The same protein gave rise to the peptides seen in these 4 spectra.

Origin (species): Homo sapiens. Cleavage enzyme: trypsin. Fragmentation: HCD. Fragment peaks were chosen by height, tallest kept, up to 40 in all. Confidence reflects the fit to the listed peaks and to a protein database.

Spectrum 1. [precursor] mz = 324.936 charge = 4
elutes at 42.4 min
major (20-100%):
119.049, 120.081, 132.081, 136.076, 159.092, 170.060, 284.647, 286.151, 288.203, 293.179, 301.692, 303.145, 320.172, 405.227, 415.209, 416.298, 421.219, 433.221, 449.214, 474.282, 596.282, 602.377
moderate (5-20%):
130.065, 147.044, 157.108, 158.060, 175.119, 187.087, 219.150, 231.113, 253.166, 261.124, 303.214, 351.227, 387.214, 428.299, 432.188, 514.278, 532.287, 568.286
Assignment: YREFVWLRK - 99%
Ions assigned:
  416.298 y3
  602.377 y4
  120.081 imm(F)
  136.076 imm(Y)
  159.092 imm(W)
  303.145 b2-NH3
  449.214 b3
  301.692 y4^2
  320.172 b2
  433.221 internal REF
  596.282 b4
  293.179 y4-NH3^2
  415.209 internal REF-H2O
  286.151 internal RE
  421.219 a3
  303.214 y2
  351.227 y5^2
  568.286 a4
  432.188 b3-NH3
  532.287 internal REFV

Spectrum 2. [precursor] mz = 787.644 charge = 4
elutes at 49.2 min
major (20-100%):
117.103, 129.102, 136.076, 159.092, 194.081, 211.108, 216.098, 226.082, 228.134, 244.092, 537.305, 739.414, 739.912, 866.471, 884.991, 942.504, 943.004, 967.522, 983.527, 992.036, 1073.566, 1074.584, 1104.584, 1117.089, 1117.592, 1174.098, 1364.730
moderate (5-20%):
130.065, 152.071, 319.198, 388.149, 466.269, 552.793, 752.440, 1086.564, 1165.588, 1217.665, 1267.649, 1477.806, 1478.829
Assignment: VQNEGSWNSYVDYKIFLHTNSKAFTAK - 99%
Ions assigned:
  228.134 b2
  211.108 b2-NH3
  159.092 imm(W)
  226.082 internal NE-H2O
  943.004 y16^2 iso1
  1117.592 y19^2 iso1
  1104.584 y10
  967.522 y9
  136.076 imm(Y)
  129.102 y1-H2O
  244.092 internal NE
  942.504 y16^2
  884.991 y15^2
  992.036 y17^2
  1073.566 y18^2
  1174.098 y20^2
  1364.730 y12
  866.471 y8
  739.912 y13^2 iso1
  537.305 y5
  1117.089 y19^2
  983.527 y17-NH3^2
  739.414 y13^2
  216.098 internal TN
  552.793 y10^2
  319.198 y3
  752.440 y7
  1086.564 y10-H2O
  1165.588 y20-NH3^2
  388.149 internal NEGS
  1217.665 y11
  1477.806 y13
  466.269 y4

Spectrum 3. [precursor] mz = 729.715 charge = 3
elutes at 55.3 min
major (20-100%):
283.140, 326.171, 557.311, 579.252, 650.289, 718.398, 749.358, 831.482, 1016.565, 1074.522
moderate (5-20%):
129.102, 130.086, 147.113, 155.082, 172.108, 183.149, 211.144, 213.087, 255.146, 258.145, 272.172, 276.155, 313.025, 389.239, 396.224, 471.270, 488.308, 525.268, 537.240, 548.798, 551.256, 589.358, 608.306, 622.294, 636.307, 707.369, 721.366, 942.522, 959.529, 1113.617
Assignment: [Acetyl]-AVGGDHAVPLDPGQLETVLEK - 99%
Ions assigned:
  749.358 b8
  650.289 b7
  326.171 internal PLD
  283.140 internal PGQ
  557.311 y10^2
  831.482 y7
  579.252 b6
  718.398 y6
  1074.522 b11
  1016.565 y9
  589.358 y5
  1113.617 y10
  389.239 y3
  183.149 internal PL-CO
  258.145 y2-H2O
  155.082 internal PG
  147.113 y1
  276.155 y2
  129.102 y1-H2O
  721.366 a8
  488.308 y4
  608.306 internal PLDPGQ
  211.144 internal PL
  548.798 y10-NH3^2
  396.224 internal PGQL
  130.086 y1-NH3
  942.522 y8-NH3
  525.268 internal PGQLE
  551.256 a6
  471.270 y8-H2O^2
  622.294 a7
  213.087 internal DP

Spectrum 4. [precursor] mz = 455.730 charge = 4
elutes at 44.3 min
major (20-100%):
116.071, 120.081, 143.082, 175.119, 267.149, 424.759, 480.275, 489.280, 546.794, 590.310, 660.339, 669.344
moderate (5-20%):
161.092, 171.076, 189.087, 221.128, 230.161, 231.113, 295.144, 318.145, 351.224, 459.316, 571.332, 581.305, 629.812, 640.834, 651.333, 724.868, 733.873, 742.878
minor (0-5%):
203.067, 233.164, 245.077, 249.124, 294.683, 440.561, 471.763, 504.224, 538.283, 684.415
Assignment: STFFGTSDEFIEKRR - 99%
Ions assigned:
  120.081 imm(F)
  489.280 y7^2
  669.344 y11^2
  424.759 y6^2
  267.149 internal FF-CO
  590.310 y9^2
  660.339 y11-H2O^2
  546.794 y8^2
  175.119 y1
  480.275 y7-H2O^2
  161.092 a2
  189.087 b2
  230.161 y3^2
  733.873 y12-H2O^2
  221.128 internal TF-CO
  351.224 y5^2
  318.145 b3-H2O
  742.878 y12^2
  459.316 y3
  231.113 internal TF-H2O
  640.834 y10^2
  295.144 internal FF
  571.332 y4-NH3
  581.305 y9-H2O^2
  171.076 b2-H2O
  249.124 internal TF
  203.067 internal SD
  245.077 internal DE
  538.283 y8-NH3^2
  294.683 y4^2
  684.415 y5-NH3

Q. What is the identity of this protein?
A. Sorting nexin-11 (SNX11, Q9Y5W9).

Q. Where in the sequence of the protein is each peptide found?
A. VQNEGSWNSYVDYKIFLHTNSKAFTAK (26-52), YREFVWLRK (60-68), STFFGTSDEFIEKRR (86-100), AVGGDHAVPLDPGQLETVLEK (250-270).

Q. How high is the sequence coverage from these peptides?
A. 72 of its 270 residues (27%).